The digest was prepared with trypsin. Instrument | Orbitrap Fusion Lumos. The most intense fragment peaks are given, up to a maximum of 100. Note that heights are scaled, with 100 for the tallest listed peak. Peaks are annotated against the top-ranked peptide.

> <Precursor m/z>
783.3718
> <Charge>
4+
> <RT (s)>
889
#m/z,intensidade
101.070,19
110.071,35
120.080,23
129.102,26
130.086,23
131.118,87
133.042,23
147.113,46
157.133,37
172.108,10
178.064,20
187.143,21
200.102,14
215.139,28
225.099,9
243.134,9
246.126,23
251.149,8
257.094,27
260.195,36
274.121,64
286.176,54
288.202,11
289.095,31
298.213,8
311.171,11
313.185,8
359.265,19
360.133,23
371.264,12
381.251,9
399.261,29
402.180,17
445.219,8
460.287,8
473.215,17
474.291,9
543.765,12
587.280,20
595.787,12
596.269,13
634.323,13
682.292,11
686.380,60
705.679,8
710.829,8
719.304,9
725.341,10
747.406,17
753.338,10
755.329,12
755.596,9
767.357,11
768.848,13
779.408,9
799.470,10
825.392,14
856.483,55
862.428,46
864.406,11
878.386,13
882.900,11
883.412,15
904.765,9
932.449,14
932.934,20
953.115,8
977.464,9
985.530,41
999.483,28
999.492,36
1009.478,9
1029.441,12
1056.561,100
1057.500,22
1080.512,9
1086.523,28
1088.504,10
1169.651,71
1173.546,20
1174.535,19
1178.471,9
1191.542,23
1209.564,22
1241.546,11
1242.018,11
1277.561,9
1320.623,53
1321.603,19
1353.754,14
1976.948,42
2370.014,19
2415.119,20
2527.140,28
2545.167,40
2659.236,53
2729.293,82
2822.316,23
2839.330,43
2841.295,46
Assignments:
- y24, 2729.293
- b2, 274.121
- y11, 1320.623
- y1, 147.113
- y7, 862.428
- y25-H2O, 2839.330
- y17, 1976.948
- y22, 2545.167
- y2, 260.195
- y8, 999.492
- H immonium, 110.071
- y9, 1086.523
- y22-H2O, 2527.140
- y1-H2O, 129.102
- C[Carbamidomethyl]QA internal, 360.133
- C(cam) immonium, 133.042
- F immonium, 120.080
- a2, 246.126
- y1-NH3, 130.086
- y18^2+, 1057.500
- y10, 1173.546
- y10^2+, 587.280
- Q immonium, 101.070
- y3, 359.265
- y6, 747.406
- b3, 402.180
- b4, 473.215
- y16^2+, 932.449
- y14^2+, 825.392
- y13^2+, 768.848
- y5, 634.323
- y9^2+, 543.765
- y15^2+, 882.900
- y12^2+, 725.341
- y4, 474.291
- y25^3+, 953.115
- a4, 445.219
- QAL internal, 313.185
Suggested sequence: LC[Carbamidomethyl]QALENGMHLVDISEFSSHDIC[Carbamidomethyl]DVLK (prob. 0.99)
Molecular formula: C133H212N36O45S3
Theoretical neutral mass: 3129.4569 Da
Precursor mass error: +0.4 ppm
Share of listed intensity explained: 43%
Backbone bonds with an ion: 22 of 26
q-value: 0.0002
Observed mass: 3129.458 Da
Residues whose order the peaks leave open: L1-C2, E6-M9